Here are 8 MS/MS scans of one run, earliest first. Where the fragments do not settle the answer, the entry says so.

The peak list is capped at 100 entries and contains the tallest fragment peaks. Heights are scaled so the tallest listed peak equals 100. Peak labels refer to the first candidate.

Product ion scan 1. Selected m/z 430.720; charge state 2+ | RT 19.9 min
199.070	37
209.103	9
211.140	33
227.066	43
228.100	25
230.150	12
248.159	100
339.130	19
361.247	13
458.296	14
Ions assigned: {"248.159": "y2+ +TK", "361.247": "y3+ +I", "458.296": "y4+ +P", "230.150": "y2-H2O+", "227.066": "b2-H2O+"}
Match: EDGTPITK
Est. probability: 0.85
Also possible: other, probability 0.15
Share of listed intensity explained: 60%; Measured neutral mass: 859.425 Da

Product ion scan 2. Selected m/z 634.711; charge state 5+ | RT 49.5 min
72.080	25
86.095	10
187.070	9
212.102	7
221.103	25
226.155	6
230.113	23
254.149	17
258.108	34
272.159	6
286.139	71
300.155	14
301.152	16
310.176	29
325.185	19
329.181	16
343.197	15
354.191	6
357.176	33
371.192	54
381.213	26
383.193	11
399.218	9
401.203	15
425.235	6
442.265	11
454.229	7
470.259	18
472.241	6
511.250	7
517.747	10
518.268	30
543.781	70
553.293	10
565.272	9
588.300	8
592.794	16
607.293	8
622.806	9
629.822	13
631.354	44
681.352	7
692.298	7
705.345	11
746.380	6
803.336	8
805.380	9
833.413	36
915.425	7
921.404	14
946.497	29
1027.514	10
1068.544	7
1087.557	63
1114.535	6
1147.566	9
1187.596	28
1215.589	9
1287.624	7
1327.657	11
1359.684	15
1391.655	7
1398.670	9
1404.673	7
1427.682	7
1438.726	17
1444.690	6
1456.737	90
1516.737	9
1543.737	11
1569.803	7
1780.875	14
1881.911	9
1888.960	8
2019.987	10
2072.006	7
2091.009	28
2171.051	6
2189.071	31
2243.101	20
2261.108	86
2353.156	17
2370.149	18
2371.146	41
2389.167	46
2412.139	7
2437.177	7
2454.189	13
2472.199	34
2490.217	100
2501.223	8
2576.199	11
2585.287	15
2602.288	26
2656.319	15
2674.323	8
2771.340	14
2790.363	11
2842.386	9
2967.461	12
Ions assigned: nothing assigned
Match: no peptide assigned
Measured neutral mass: 3168.519 Da

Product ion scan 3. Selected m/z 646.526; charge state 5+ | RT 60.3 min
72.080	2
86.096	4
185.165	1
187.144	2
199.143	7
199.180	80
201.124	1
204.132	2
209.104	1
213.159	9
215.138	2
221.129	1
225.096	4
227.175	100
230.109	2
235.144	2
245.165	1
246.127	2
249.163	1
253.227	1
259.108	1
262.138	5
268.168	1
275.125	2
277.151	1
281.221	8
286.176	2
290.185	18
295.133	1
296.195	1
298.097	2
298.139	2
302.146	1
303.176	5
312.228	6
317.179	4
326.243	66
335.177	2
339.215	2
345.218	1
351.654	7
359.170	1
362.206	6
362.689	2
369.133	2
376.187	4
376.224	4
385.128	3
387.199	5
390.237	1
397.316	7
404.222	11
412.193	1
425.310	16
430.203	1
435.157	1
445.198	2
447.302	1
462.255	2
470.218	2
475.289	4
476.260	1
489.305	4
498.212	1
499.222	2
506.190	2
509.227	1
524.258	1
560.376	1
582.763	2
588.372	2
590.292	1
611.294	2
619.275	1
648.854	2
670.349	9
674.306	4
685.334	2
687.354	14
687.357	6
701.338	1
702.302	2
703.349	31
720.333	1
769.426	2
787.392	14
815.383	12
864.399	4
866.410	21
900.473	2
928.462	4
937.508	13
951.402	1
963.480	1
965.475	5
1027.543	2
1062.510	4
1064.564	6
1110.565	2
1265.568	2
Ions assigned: {"262.138": "y2+ +DK", "462.255": "y4+ +SL", "670.349": "y6+ +HA", "769.426": "y7+ +V", "937.508": "y9+ +PA", "702.302": "b5+", "351.654": "b5++", "815.383": "b6+ +L", "928.462": "b7+ +L", "1027.543": "b8+ +V", "387.199": "b3-H2O+", "524.258": "b4-H2O+", "1110.565": "b9-H2O+", "290.185": "a2+", "674.306": "a5+", "787.392": "a6+", "900.473": "a7+", "72.080": "V immonium", "86.096": "L/I immonium"}
Match: [Carbamidomethyl]-FLSHC[Carbamidomethyl]LLVTLAC[Carbamidomethyl]HHPAEFTPAVHASLDK
Est. probability: 0.35
Also possible: other, probability 0.65
Measured neutral mass: 3227.594 Da

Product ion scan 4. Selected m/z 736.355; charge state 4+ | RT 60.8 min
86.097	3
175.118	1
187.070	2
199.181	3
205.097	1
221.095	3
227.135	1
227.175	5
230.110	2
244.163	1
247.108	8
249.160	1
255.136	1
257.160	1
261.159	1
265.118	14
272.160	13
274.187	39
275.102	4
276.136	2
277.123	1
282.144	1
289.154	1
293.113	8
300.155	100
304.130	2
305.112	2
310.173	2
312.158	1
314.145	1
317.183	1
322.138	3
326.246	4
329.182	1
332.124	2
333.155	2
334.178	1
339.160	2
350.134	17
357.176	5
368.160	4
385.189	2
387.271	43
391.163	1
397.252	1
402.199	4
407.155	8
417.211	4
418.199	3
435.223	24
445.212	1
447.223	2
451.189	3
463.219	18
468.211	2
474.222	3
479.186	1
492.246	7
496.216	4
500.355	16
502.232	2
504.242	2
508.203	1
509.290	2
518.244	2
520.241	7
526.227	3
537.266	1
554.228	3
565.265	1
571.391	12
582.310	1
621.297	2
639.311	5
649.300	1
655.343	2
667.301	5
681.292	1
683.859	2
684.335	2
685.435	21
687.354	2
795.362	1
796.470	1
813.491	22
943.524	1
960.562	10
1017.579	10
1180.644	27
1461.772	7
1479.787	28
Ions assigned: {"175.118": "y1+ +R", "502.232": "y5-NH3+", "282.144": "b2-NH3+", "86.097": "L/I immonium"}
Match: [Carbamidomethyl]-IQQEMGGFVDIPTLYSDTSQRASEGR
Est. probability: 0.15
Also possible: GLGHGEGGGLSYYRHGWSSM[Oxidation]EHLALVR, probability 0.15; other, probability 0.70
Measured neutral mass: 2941.391 Da

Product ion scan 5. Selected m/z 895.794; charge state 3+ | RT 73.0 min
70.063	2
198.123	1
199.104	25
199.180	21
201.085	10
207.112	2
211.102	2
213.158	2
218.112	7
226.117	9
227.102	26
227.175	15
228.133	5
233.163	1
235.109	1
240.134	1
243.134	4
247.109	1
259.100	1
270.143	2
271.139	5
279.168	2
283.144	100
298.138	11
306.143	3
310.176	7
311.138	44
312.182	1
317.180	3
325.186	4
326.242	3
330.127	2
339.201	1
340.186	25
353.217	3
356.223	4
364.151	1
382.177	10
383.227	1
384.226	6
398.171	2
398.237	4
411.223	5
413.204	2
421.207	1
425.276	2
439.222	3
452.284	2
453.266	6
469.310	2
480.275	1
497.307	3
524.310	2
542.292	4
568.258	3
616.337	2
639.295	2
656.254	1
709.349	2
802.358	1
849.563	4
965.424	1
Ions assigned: {"218.112": "y2+ +QA", "317.180": "y3+ +V", "542.292": "y5+ +PQ", "227.175": "b2+ +LL", "398.237": "b4+ +GN", "497.307": "b5+ +V", "201.085": "y2-NH3+", "480.275": "b5-NH3+", "199.180": "a2+", "469.310": "a5+", "70.063": "P immonium"}
Match: LLGNVLVC[Carbamidomethyl]VLAHHFGHDFNPQVQA
Est. probability: 0.90
Also possible: nothing close
Share of listed intensity explained: 16%; Measured neutral mass: 2684.360 Da

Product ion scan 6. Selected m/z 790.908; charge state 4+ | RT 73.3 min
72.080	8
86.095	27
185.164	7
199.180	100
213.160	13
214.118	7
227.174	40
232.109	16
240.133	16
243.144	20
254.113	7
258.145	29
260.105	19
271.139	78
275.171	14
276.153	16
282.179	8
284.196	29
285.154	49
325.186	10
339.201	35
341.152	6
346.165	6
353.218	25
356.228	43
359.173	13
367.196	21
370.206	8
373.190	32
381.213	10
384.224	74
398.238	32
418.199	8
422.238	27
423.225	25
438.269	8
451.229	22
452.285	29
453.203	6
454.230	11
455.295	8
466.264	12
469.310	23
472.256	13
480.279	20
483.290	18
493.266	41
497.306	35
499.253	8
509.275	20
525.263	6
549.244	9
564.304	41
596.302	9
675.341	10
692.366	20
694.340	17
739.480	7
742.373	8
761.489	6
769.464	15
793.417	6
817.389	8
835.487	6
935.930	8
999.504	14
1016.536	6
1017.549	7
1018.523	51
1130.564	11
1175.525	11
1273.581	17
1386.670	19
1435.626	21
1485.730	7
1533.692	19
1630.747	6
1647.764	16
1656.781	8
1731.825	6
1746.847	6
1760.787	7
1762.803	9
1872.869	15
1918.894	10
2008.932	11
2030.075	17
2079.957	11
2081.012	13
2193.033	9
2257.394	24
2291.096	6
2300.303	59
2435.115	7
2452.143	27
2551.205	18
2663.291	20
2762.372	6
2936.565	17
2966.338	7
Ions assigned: {"275.171": "y2+ +QK", "422.238": "y3+ +F", "564.304": "y5+ +AA", "692.366": "y6+ +Q", "1017.549": "y9+ +PQ[Deamidated]V", "509.275": "y9++", "2008.932": "y17+", "2079.957": "y18+ +A", "2193.033": "y19+ +L", "2452.143": "y21+ +C[Carbamidomethyl]V", "2551.205": "y22+ +V", "227.174": "b2+ +LL", "284.196": "b3+ +G", "398.238": "b4+ +N", "497.306": "b5+ +V", "2030.075": "b18+", "258.145": "y2-NH3+", "675.341": "y6-NH3+", "2435.115": "y21-NH3+", "381.213": "b4-NH3+", "480.279": "b5-NH3+", "199.180": "a2+", "469.310": "a5+", "271.139": "GNV internal", "285.154": "LGN internal", "359.173": "VC[Carbamidomethyl]V internal", "370.206": "VQAA internal", "373.190": "LVC[Carbamidomethyl] internal", "384.224": "LGNV internal", "454.230": "PQ[Deamidated]VQ internal", "472.256": "VLVC[Carbamidomethyl] internal", "525.263": "PQ[Deamidated]VQA internal", "596.302": "PQ[Deamidated]VQAA internal", "72.080": "V immonium", "86.095": "L/I immonium"}
Match: LLGNVLVC[Carbamidomethyl]VLAHHFGHDFNPQ[Deamidated]VQAAFQK
Est. probability: 0.80
Also possible: LLGNVLVC[Carbamidomethyl]VLAHHFGHDFN[Deamidated]PQVQAAFQK, probability 0.10
Measured neutral mass: 3159.603 Da

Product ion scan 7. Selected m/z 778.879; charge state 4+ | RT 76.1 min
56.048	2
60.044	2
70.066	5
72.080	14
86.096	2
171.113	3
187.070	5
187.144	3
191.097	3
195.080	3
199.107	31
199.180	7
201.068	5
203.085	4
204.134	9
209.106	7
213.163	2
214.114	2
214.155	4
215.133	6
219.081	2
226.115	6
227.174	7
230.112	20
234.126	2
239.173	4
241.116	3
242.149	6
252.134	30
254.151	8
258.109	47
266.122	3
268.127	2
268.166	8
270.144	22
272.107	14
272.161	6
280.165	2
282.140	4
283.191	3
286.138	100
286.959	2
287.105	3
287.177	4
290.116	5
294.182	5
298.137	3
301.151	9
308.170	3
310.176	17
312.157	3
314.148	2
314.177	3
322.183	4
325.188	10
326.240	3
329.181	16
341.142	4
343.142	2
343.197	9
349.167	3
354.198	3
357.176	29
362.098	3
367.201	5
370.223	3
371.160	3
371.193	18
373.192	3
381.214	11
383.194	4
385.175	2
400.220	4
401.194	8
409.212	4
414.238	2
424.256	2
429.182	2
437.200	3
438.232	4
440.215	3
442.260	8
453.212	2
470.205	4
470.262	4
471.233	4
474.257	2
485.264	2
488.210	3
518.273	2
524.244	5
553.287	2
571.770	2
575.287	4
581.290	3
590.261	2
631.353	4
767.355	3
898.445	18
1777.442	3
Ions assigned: {"310.176": "y2+ +YK", "381.214": "y3+ +A", "518.273": "y4+ +H", "631.353": "y5+ +L", "171.113": "b2+ +VA", "286.138": "b3+ +D", "357.176": "b4+ +A", "470.262": "b5+ +L", "268.127": "b3-H2O+", "329.181": "a4+", "242.149": "AVA internal", "252.134": "PTA-H2O internal", "254.151": "SAL-H2O internal", "258.109": "ADA internal", "270.144": "PTA internal", "272.161": "SAL internal", "301.151": "TQA internal", "308.170": "VAH internal", "325.188": "LTQ-H2O internal", "343.197": "LTQ internal", "371.193": "ADAL internal", "400.220": "TQAV internal", "414.238": "ALTQ internal", "453.212": "SDLH internal", "60.044": "S immonium", "70.066": "P immonium", "72.080": "V immonium", "86.096": "L/I immonium"}
Match: VADALTQAVAHMDDLPTAM[Carbamidomethyl]SALSDLHAYK
Est. probability: 0.15
Also possible: VADALTQAVAHMDDLPTAMSALSD[Carbamidomethyl]LHAYK, probability 0.05; VADALTQAVAHM[Carbamidomethyl]DDLPTAMSALSDLHAYK, probability 0.05; other, probability 0.75
Measured neutral mass: 3111.487 Da

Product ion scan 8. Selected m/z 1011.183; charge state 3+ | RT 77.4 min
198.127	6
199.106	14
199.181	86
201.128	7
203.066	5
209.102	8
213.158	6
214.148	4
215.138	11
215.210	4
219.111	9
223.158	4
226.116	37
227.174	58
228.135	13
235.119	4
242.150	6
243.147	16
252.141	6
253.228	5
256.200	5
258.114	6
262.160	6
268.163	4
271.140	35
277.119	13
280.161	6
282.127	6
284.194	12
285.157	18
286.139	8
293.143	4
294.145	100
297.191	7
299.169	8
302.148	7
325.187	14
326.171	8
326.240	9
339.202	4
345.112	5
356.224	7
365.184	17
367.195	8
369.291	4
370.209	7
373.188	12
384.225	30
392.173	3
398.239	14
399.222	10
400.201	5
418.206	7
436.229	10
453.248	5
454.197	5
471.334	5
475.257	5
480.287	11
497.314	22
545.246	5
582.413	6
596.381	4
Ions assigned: {"294.145": "y2+ +FQ", "365.184": "y3+ +A", "227.174": "b2+ +LL", "284.194": "b3+ +G", "398.239": "b4+ +N", "497.314": "b5+ +V", "277.119": "y2-NH3+", "418.206": "y4-H2O+", "480.287": "b5-NH3+", "199.181": "a2+", "256.200": "a3+", "209.102": "AH internal", "213.158": "VL internal", "219.111": "AF internal", "226.116": "PQ internal", "228.135": "QV internal", "271.140": "GNV internal", "285.157": "LGN internal", "299.169": "VQA internal", "325.187": "PQV internal", "370.209": "VQAA internal", "373.188": "LVC[Carbamidomethyl] internal", "384.225": "LGNV internal", "453.248": "PQVQ internal"}
Match: LLGNVLVC[Carbamidomethyl]VLAHHFGHDFNPQVQAAFQ
Est. probability: 0.50
Also possible: other, probability 0.50
Measured neutral mass: 3030.527 Da

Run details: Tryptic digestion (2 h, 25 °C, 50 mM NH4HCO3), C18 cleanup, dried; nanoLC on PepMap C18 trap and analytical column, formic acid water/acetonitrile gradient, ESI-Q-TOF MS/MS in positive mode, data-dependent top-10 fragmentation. The sample: extract: tryptic peptide digest. The proteins had been digested by trypsin. Instrument = timsTOF HT.